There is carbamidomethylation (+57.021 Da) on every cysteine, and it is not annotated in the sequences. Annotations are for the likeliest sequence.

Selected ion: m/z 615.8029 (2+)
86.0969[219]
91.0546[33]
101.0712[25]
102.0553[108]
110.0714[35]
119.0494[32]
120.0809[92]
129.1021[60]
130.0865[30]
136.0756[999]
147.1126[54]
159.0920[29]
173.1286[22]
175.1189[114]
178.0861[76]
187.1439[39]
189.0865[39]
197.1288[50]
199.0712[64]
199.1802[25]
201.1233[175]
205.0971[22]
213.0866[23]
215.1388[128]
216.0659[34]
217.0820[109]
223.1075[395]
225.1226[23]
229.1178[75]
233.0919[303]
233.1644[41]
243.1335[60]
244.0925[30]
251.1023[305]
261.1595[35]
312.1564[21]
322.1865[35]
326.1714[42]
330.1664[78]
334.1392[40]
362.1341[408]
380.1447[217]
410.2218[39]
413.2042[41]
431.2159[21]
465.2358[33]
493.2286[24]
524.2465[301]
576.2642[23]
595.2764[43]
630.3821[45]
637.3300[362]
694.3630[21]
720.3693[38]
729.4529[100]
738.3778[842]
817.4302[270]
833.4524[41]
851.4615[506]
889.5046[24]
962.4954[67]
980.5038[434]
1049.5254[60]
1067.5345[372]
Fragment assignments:
y1: 175.12
y2: 322.19
y4: 524.25
y5: 637.33
y6: 738.38
y7: 851.46
y8: 980.50
y9: 1067.53
b2: 251.10
b3: 380.14
b4: 493.23
y6-H2O: 720.37
y7-H2O: 833.45
y8-H2O: 962.50
y9-H2O: 1049.53
b2-H2O: 233.09
b3-H2O: 362.13
b5-H2O: 576.26
a2: 223.11
a4: 465.24
LT-CO internal: 187.14
SE-CO internal: 189.09
LT-H2O internal: 197.13
SE-H2O internal: 199.07
LD-CO internal: 201.12
LT internal: 215.14
SE internal: 217.08
EL-H2O internal: 225.12
LD internal: 229.12
EL internal: 243.13
SEL-H2O internal: 312.16
SEL internal: 330.17
SELT internal: 431.22
immonium L/I: 86.10
immonium E: 102.06
immonium F: 120.08
immonium Y: 136.08
Peptide call: YSELTLDSFR
Match confidence: 0.99
Elemental formula: C55H83N13O19
Share of listed intensity explained: 85%
Bonds covered: 8 of 9

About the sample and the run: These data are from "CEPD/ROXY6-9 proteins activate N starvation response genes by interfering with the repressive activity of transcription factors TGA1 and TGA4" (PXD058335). The sample comes from Arabidopsis thaliana. Conditions of this sample: strain: Col-0; material: root; treatment: biotin 150 µM, 1 h; extract: streptavidin pull-down of biotinylated proteins. Digestion: trypsin. Analysis was carried out on Q Exactive HF. Note that fragments of known charge are reported as if singly charged.